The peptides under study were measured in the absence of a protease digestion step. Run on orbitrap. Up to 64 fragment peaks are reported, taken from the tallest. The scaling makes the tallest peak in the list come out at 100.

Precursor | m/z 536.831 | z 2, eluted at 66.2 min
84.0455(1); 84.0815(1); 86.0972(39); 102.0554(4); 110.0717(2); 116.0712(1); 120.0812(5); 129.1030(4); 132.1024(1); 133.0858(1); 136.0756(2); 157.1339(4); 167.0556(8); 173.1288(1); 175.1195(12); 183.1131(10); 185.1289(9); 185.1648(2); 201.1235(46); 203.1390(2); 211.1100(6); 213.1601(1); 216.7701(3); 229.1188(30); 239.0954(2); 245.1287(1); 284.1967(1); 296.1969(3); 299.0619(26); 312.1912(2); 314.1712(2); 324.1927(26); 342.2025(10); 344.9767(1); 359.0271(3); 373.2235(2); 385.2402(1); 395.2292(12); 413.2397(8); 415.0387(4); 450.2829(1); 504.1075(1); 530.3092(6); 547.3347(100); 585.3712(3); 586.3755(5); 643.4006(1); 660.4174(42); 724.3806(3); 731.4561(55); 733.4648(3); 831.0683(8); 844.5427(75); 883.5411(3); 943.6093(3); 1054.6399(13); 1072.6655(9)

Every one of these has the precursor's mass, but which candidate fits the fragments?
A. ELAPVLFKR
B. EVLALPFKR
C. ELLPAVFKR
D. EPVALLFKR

B (EVLALPFKR). The number of matched b and y ions is 4 for A, 10 for B, 3 for C and 3 for D.

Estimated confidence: 0.99
Annotation: 547.3347 -> y4; 844.5427 -> y7; 731.4561 -> y6; 201.1235 -> a2; 660.4174 -> y5; 86.0972 -> imm L/I; 229.1188 -> b2; 324.1927 -> b3-H2O; 175.1195 -> y1; 395.2292 -> b4-H2O; 342.2025 -> b3; 185.1289 -> internal LA; 413.2397 -> b4; 530.3092 -> y4-NH3; 211.1100 -> b2-H2O; 120.0812 -> imm F; 102.0554 -> a1; 157.1339 -> internal LA-CO; 943.6093 -> y8; 373.2235 -> internal PFK; 185.1648 -> internal VL-CO; 245.1287 -> internal PF; 84.0455 -> imm E-H2O; 284.1967 -> internal VLA; 213.1601 -> internal VL; 84.0815 -> imm K-NH3; 450.2829 -> y3